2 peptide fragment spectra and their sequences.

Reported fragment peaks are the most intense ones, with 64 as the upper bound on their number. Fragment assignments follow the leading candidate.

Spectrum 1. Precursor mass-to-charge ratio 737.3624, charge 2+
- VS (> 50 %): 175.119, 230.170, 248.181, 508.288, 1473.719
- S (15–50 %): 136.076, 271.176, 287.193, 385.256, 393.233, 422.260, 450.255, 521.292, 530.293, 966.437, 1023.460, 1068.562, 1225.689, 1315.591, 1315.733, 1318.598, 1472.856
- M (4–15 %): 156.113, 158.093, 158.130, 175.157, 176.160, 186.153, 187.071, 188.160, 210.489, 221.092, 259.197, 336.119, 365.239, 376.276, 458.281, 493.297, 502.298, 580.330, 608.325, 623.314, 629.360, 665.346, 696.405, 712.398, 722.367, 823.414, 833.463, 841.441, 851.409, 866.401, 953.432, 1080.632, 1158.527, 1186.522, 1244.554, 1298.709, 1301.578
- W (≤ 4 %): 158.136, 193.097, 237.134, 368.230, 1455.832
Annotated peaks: y4 at 508.288; tag ion at 230.170; y1 at 175.119; parent at 1473.719; b9 at 1023.460; imm. Y at 136.076; b8 at 966.437; b1 at 287.193; b2 at 450.255; b3 at 521.292; a2 at 422.260; y2-NH3 at 271.176; b10 at 1186.522; y1-NH3 at 158.093; b4 at 608.325; b7 at 851.409; a10 at 1158.527; y5 at 623.314; b6 at 722.367; b5 at 665.346; y9 at 953.432; a1 at 259.197; a3 at 493.297; a4 at 580.330; y8 at 866.401; int. GE at 187.071; int. GY at 221.092; a7 at 823.414; int. DGY at 336.119; int. GY-CO at 193.097
Candidate: (tmt)-GYASGGEDGYIR (99%)

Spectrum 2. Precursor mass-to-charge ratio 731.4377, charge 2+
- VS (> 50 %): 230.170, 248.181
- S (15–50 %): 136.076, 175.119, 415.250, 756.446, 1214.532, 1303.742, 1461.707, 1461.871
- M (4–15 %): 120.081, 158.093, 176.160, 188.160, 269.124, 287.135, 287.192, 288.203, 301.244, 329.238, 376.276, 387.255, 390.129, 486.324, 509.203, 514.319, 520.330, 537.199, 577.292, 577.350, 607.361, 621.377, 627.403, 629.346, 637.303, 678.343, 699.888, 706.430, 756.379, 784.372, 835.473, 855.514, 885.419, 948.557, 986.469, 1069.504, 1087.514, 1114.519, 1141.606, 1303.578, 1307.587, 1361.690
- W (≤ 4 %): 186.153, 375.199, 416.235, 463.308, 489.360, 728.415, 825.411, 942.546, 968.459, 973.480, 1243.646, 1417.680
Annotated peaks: tag ion at 230.170; parent at 1461.871; b5 at 756.446; b2 at 415.250; y1 at 376.276; b3 at 514.319; y4 at 607.361; y3 at 520.330; a3 at 486.324; b4 at 627.403; y5 at 706.430; b1 at 287.192; b6 at 855.514; y6 at 835.473; y7 at 948.557; a2 at 387.255; b7 at 942.546; y2 at 463.308
Candidate: (tmt)-GQVLEVSGSK(tmt) (99%)

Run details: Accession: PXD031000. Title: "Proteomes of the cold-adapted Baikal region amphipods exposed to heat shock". Sample conditions: organism: Eulimnogammarus verrucosus; material: whole body; mixed conditions: heat shock (24.6 °C, 24 h), control 6 °C before and after exposition, pooled reference. Peptides were generated by digestion with trypsin. Source instrument: Q Exactive. The peak lists were processed by MaxQuant, which moves fragments of known charge to their 1+ m/z.